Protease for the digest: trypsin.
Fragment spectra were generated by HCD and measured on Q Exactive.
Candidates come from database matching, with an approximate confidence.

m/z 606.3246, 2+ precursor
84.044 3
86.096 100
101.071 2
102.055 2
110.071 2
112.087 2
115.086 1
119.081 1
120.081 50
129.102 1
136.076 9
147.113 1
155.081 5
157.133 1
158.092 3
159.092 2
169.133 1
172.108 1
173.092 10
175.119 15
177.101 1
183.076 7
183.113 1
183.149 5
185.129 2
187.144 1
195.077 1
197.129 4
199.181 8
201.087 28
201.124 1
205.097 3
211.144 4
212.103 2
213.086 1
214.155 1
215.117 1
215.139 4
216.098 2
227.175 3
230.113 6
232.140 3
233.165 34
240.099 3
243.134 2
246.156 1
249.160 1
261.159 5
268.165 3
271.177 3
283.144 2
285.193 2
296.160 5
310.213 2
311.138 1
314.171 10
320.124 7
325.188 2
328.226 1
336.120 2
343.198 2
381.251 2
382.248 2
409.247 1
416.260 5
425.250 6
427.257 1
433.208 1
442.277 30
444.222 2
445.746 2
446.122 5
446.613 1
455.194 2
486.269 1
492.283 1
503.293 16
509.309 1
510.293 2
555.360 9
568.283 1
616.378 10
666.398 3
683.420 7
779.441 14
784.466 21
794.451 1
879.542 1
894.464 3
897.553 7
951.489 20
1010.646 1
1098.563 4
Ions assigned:
m/z 175.119: y1
m/z 416.260: y4
m/z 503.293: y5
m/z 616.378: y6
m/z 779.441: y7
m/z 894.464: y8
m/z 951.489: y9
m/z 1098.563: y10
m/z 261.159: b2
m/z 433.208: b4
m/z 158.092: y1-17
m/z 271.177: y2-17
m/z 486.269: y5-17
m/z 233.165: a2
m/z 157.133: int AL-28
m/z 177.101: int FG-28
m/z 183.113: int LS-18
m/z 185.129: int AL
m/z 201.124: int LS
m/z 205.097: int FG
m/z 216.098: int SGA
m/z 320.124: int FGD
m/z 336.120: int GDY
m/z 86.096: immonium L/I
m/z 112.087: immonium R-17
m/z 120.081: immonium F
m/z 136.076: immonium Y
Peptide call: IFGDYLSGALR - almost certain
Modifications: none
Chemical formula: C56H86N14O16
Monoisotopic mass: 1210.6346 Da
Precursor error: +0.0 ppm
Share of listed intensity explained: 55%
Backbone bonds with an ion: 8 of 10
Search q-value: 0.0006
Measured neutral mass: 1210.635 Da
Likely also present: EALLTQIPLGR (2+), giving b2 201.087, y2 232.140, b3 314.171, b4 427.257, y4 442.277, y5 555.360, y6 683.420, y7 784.466, y8 897.553